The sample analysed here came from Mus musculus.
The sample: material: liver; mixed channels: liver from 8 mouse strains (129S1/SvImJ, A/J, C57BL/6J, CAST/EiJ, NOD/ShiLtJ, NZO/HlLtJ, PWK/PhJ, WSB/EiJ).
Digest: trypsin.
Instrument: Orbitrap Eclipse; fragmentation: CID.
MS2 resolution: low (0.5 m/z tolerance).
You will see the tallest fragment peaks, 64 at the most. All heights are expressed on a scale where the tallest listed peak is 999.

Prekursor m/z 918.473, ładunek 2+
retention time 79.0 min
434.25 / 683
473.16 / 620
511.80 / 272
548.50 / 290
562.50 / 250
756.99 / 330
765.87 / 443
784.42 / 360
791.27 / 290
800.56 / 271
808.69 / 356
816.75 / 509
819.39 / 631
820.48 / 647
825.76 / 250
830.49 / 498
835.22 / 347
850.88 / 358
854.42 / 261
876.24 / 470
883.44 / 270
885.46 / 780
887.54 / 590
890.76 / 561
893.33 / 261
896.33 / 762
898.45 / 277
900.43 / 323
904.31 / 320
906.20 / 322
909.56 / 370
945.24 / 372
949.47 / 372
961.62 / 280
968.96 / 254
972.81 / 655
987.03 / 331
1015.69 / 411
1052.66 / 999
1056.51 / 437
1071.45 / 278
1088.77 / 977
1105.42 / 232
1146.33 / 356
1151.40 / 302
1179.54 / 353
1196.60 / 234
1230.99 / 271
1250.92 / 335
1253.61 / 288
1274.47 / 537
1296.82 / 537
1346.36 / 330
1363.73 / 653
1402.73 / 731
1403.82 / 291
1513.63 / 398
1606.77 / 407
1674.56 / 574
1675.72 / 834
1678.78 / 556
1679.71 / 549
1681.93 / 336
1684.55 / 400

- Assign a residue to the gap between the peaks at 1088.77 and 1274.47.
  Delta = 185.70; match: tryptophan (W) (residue mass 186.08).

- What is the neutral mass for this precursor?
  1834.931 Da, which is the difference m/z − 1.00728 multiplied by 2.

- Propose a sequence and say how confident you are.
  [+304.2071]-EQWSNCPTIGQIR (prob. 0.99)

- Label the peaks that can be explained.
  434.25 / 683 [b1]
473.16 / 620 [y4]
511.80 / 272 [none]
548.50 / 290 [none]
562.50 / 250 [b2]
756.99 / 330 [none]
765.87 / 443 [none]
784.42 / 360 [y7]
791.27 / 290 [none]
800.56 / 271 [none]
808.69 / 356 [none]
816.75 / 509 [none]
819.39 / 631 [none]
820.48 / 647 [none]
825.76 / 250 [none]
830.49 / 498 [none]
835.22 / 347 [none]
850.88 / 358 [none]
854.42 / 261 [none]
876.24 / 470 [none]
883.44 / 270 [none]
885.46 / 780 [none]
887.54 / 590 [y8]
890.76 / 561 [none]
893.33 / 261 [none]
896.33 / 762 [none]
898.45 / 277 [none]
900.43 / 323 [none]
904.31 / 320 [none]
906.20 / 322 [none]
909.56 / 370 [p-H2O^2]
945.24 / 372 [none]
949.47 / 372 [b5]
961.62 / 280 [none]
968.96 / 254 [none]
972.81 / 655 [none]
987.03 / 331 [none]
1015.69 / 411 [none]
1052.66 / 999 [b6]
1056.51 / 437 [none]
1071.45 / 278 [y10-NH3]
1088.77 / 977 [y10]
1105.42 / 232 [none]
1146.33 / 356 [none]
1151.40 / 302 [none]
1179.54 / 353 [none]
1196.60 / 234 [none]
1230.99 / 271 [none]
1250.92 / 335 [none]
1253.61 / 288 [none]
1274.47 / 537 [y11]
1296.82 / 537 [none]
1346.36 / 330 [none]
1363.73 / 653 [b9]
1402.73 / 731 [y12]
1403.82 / 291 [y12 iso1]
1513.63 / 398 [none]
1606.77 / 407 [none]
1674.56 / 574 [none]
1675.72 / 834 [none]
1678.78 / 556 [none]
1679.71 / 549 [none]
1681.93 / 336 [none]
1684.55 / 400 [none]

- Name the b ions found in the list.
  b1, b2, b5, b6 and b9.

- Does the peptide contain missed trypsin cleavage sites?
  It has none.

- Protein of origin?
  Cathepsin B (Ctsb, P10605), residues 88 to 100.

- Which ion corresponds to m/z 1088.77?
  Identity of m/z 1088.77: y10 - the last 10 residues (SNCPTIGQIR), charge 1+.